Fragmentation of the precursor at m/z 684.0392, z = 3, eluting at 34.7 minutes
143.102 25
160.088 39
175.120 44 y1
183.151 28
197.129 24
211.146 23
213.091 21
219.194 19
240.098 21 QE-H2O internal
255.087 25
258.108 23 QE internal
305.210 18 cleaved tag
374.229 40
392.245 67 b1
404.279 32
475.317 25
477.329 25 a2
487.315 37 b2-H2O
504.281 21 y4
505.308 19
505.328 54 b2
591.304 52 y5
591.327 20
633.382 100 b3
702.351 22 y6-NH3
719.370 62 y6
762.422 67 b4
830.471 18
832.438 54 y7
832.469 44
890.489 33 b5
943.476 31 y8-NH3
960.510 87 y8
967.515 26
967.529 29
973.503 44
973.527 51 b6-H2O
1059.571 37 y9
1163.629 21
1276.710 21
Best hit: [+304.2054]-SLQEQTVQLQSELSR
Estimated confidence: near certain, 99%
Modified residues: an iTRAQ 8-plex tag on the N-terminus; Calculated mass: 2049.1009 Da; Share of listed intensity explained: 63%; Cleavages seen: 12 of 14; Precursor neutral mass: 2049.096 Da

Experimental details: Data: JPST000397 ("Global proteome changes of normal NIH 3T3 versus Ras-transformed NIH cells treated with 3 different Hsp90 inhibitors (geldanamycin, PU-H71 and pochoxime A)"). organism=Mus musculus. An isogenic pair of normal and Ras-transformed NIH-3T3 mouse fibroblasts was used to test how three chemically different Hsp90 inhibitors (geldanamycin, PU-H71, pochoxime A) change the proteome, and whether transformed cells are more sensitive. Cells were treated at IC25 doses or with DMSO for 24 h, and the eight conditions were multiplexed with iTRAQ 8-plex in three biological experiments, each fractionated before LC-MS/MS. Conditions of this sample: material: cultured fibroblast cells; time: 24 h treatment; medium: DMEM with 10% fetal bovine serum; mixed in run: normal NIH-3T3 and Ras-transformed NIH-3T3 cells treated with vehicle (DMSO), geldanamycin, PU-H71 or pochoxime A. The digesting enzyme was trypsin. Measured on TripleTOF 5600.